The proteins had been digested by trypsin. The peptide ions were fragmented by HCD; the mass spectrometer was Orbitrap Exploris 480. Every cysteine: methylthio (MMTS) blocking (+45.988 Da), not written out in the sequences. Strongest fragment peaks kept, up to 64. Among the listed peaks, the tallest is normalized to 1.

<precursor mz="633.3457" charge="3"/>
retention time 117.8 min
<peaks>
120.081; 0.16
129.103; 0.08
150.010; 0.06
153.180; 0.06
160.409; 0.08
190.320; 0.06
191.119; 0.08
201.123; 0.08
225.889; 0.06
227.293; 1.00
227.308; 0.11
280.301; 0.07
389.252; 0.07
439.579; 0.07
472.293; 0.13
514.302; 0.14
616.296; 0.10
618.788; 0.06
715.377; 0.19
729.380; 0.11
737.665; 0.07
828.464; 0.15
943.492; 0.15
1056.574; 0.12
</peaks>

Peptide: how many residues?
The peptide is 17 residues long.

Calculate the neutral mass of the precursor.
That works out to 1897.015 Da: (m/z − 1.00728) × 3.

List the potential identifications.
LSSAEQLILDLSNPELR
Conf.: confident, 99%
Lower-ranked matches: none in contention

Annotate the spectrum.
{"715.377": "y6", "828.464": "y7", "943.492": "y8", "514.302": "y4", "1056.574": "y9", "729.380": "b7", "616.296": "b6", "201.123": "b2"}

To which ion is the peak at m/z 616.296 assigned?
For m/z 616.296, the assignment is b6: the first 6 residues (LSSAEQ), charge 1+.